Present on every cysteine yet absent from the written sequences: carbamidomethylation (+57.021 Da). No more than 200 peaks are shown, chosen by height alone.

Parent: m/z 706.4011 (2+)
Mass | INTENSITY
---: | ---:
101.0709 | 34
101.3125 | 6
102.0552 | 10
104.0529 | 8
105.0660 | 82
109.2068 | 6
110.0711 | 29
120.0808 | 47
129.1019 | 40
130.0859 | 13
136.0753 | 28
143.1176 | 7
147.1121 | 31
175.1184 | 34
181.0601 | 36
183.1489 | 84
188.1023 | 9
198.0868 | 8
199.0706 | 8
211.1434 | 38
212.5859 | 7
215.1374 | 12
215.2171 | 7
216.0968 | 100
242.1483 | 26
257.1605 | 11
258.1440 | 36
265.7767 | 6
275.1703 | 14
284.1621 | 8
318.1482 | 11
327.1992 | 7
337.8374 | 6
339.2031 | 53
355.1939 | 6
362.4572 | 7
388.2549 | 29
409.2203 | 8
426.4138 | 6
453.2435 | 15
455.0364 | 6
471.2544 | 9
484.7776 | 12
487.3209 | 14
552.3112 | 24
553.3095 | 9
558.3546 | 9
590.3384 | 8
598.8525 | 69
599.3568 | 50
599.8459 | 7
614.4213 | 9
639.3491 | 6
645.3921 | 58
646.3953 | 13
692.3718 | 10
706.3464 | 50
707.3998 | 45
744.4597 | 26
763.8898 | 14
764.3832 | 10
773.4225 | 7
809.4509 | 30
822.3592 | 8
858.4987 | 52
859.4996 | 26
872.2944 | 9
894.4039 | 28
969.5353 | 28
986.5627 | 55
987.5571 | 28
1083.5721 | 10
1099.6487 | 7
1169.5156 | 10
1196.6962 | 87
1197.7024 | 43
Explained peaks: 147.1121 is y1 +K | 275.1703 is y2 +Q | 388.2549 is y3 +L | 487.3209 is y4 +V | 558.3546 is y5 +A | 645.3921 is y6 +S | 744.4597 is y7 +V | 858.4987 is y8 +N | 986.5627 is y9 +Q | 1099.6487 is y10 +L | 1196.6962 is y11 +P | 598.8525 is y11++ | 216.0968 is b2 +SQ | 129.1019 is y1-H2O | 130.0859 is y1-NH3 | 257.1605 is y2-H2O | 258.1440 is y2-NH3 | 969.5353 is y9-NH3 | 484.7776 is y9-H2O++ | 590.3384 is y11-NH3++ | 198.0868 is b2-H2O | 199.0706 is b2-NH3 | 188.1023 is a2 | 183.1489 is internal PL-CO | 211.1434 is internal PL | 242.1483 is internal LQ | 339.2031 is internal QPL | 453.2435 is internal PLQN | 552.3112 is internal PLQNV | 101.0709 is Q immonium | 553.3095 is internal PLQNV iso1 | 599.3568 is y11++ iso1 | 646.3953 is y6 iso1 | 859.4996 is y8 iso1 | 1197.7024 is y11 iso1
Ranked matches:
* SQPLQNVSAVLQK (prob. 0.99)
Calculated mass: 1410.7831 Da
Error: +3.2 ppm
Matched intensity: 63%
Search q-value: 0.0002
From protein: Clathrin interactor 1 (Clint1, Q5SUH6)
Taxon: Mus musculus
Precursor neutral mass: 1410.788 Da

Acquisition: organism=Mus musculus. Conditions of this sample: strain: Pkd1 flox/flox; Pax8rtTA; TetOCre; material: primary kidney cell culture; extract: anti-Anks3 immunoprecipitate, 75 kDa gel band. Digestion: trypsin. The data come from Q Exactive Plus.